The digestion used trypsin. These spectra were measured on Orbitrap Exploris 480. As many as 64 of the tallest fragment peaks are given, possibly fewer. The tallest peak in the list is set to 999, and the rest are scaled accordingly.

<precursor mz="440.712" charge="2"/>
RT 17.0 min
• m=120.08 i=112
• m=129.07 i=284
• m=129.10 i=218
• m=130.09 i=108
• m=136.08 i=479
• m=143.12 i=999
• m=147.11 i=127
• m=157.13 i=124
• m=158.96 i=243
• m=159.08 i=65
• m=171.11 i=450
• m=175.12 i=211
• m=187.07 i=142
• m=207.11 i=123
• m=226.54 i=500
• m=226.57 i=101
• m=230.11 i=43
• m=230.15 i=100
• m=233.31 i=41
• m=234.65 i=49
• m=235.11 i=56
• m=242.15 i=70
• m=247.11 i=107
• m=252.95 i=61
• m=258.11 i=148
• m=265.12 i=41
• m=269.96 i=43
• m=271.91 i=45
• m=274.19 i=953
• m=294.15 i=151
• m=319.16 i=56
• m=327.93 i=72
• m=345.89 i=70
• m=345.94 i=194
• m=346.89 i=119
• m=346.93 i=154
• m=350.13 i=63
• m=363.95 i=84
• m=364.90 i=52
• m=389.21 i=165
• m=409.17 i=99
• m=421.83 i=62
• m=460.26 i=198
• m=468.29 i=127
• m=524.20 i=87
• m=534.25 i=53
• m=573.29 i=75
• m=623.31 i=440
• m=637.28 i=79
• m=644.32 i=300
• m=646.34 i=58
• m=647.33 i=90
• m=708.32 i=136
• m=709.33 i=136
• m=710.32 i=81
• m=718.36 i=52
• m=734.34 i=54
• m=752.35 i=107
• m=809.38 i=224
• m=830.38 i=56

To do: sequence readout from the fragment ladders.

Precursor at m/z 440.712 and 2+, hence neutral mass 879.409 Da.

y ladder, starting at 19.018 for water plus a proton, read from the C-terminus:
y1 175.12: +156.10 = R
y2 274.19: +99.07 = V
y3 389.21: +115.02 = D
y5 623.31: +234.10 = perhaps A + Y, or F + S, or H + P (order unknown)
y6 752.35: +129.04 = E
y7 809.38: +57.03 = G
The last y ion falls 71.04 short of MH+, which corresponds to A

Series: b; read from: N-terminus; start: a proton (1.007):
b(n) 129.07: +128.06 = perhaps Q, or A + G (order unknown)
b(n) 258.11: +129.04 = E

Result: AGE<234.10>DVR, incomplete where a mass is shown.

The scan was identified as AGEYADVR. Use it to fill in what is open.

Gap 234.10 -> YA (234.100)
Peptide mass: 879.409 Da (calculated).

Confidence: very strong
Peak labels:
b2	129.07
imm(Y)	136.08
y1	175.12
a3	230.11
b3	258.11
y2	274.19
int GEY	350.13
y3	389.21
y5	623.31
y6-H2O	734.34
y6	752.35
y7	809.38